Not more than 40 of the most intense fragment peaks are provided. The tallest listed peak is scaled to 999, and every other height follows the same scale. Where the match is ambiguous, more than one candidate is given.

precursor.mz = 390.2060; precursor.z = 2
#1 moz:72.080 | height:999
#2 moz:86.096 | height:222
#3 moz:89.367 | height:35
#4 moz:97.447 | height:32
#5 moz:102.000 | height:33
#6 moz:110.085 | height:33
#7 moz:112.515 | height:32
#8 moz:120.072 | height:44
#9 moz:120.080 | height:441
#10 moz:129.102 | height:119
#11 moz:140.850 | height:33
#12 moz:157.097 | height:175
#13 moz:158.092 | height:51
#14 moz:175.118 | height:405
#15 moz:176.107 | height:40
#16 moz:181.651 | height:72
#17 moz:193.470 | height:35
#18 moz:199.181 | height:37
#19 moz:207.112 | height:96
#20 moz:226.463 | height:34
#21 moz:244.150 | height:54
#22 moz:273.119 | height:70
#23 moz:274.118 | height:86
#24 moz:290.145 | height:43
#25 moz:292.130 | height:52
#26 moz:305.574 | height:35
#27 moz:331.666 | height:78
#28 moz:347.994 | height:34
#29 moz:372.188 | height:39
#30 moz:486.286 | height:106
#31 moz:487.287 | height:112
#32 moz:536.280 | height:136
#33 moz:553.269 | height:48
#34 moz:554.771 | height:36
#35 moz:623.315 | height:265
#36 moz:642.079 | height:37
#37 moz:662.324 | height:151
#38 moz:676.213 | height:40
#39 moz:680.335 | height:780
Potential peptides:
1. VGSFVDR - 0.95
Molecular formula: C34H54N10O11
Mass error: +0.1 ppm
Neutral mass: 778.397 Da
Fragment ions: imm. V = 72.080, imm. F = 120.080, a2 = 129.102, b2 = 157.097, y1-17 = 158.092, y1 = 175.118, y2-17 = 273.119, internal-GSF-18 = 274.118, y2 = 290.145, internal-GSF = 292.130, y6-18^2 = 331.666, y3-17 = 372.188, y4 = 536.280, y5 = 623.315, y6-18 = 662.324, y6 = 680.335

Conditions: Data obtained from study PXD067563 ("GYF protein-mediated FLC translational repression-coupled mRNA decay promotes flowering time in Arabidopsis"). The material is from Arabidopsis thaliana. Sample conditions: material: seedlings; time: 1 week old; genotype: gyf-1 complemented with pGYF1-GYF1-GFP; treatment: GFP-Trap pull-down; extract: GFP-Trap immunoprecipitate, on-bead digest. The digest was prepared with trypsin. Spectra were acquired by HCD fragmentation; the instrument was Orbitrap Eclipse.